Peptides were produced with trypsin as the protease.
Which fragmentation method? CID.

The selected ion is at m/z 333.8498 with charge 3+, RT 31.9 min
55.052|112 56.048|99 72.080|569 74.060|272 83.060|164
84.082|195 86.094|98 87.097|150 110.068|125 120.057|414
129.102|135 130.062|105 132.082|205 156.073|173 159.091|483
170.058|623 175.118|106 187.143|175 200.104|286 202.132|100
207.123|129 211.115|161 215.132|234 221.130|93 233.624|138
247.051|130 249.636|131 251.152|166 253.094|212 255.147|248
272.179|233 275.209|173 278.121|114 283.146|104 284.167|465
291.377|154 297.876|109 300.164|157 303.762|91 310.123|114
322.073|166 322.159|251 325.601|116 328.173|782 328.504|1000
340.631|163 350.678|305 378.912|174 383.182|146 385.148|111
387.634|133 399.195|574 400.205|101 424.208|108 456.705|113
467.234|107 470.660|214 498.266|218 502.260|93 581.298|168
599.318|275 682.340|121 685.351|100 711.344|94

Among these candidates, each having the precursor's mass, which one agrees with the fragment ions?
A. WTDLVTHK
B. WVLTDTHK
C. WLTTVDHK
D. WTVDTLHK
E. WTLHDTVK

C: WLTTVDHK.

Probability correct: 98%
Fragment matches:
imm(V): 72.080
y1++: 74.060
imm(K-NH3): 84.082
imm(L/I): 86.094
y1-H2O: 129.102
imm(W): 159.091
y3++: 200.104
y4++: 249.636
a2: 272.179
y2: 284.167
y5++: 300.164
p-NH3+++: 328.173
y6++: 350.678
y3: 399.195
y4: 498.266
b4: 502.260
y5-H2O: 581.298
y5: 599.318
y6-H2O: 682.340